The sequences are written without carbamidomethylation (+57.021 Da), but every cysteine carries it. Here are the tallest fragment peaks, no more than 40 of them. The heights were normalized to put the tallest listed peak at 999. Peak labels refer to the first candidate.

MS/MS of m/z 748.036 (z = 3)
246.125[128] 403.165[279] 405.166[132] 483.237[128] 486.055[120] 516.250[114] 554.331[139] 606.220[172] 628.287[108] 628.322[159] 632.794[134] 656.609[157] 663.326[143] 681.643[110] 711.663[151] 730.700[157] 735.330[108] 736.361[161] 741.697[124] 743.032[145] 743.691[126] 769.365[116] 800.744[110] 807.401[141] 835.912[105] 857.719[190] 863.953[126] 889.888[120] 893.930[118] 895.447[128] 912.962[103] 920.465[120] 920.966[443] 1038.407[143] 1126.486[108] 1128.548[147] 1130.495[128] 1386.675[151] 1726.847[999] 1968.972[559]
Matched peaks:
246.125: a2
403.165: b3
516.250: b4
920.465: y18++
1128.548: y10
1726.847: y17
1968.972: y19
Interpretation: CLELGGNLASVHDSHTSGFLK (prob. 60%)

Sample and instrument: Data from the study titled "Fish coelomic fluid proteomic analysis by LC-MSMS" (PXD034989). The peptides result from digestion with trypsin. Instrument for these spectra: timsTOF Pro.